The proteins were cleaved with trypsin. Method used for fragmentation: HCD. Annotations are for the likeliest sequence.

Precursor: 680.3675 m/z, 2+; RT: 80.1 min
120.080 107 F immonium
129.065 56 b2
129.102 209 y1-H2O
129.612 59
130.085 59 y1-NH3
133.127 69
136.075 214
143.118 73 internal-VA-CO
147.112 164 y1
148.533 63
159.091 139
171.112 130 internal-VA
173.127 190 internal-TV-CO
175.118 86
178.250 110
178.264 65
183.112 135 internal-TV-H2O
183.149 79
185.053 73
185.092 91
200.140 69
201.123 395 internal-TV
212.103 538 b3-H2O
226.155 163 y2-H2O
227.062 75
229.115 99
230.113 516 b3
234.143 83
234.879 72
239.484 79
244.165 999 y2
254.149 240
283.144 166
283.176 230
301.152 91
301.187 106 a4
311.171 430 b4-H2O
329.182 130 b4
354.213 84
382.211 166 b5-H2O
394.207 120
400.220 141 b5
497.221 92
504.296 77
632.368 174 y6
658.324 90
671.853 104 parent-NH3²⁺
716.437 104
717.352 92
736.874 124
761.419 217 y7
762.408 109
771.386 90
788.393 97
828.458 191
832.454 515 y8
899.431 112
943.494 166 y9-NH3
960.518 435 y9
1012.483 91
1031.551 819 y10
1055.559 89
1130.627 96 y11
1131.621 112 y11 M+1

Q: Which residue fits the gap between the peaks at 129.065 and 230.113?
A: The gap is 101.048, which matches threonine (T), residue mass 101.048.

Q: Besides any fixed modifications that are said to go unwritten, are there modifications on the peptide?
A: Negative.

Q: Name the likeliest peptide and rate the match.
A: GATVAQAEAFGIPK, very high

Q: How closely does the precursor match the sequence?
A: Calculated m/z: 680.3670; error: +0.8 ppm.

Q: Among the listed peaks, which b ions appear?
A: b2, b3, b4 and b5.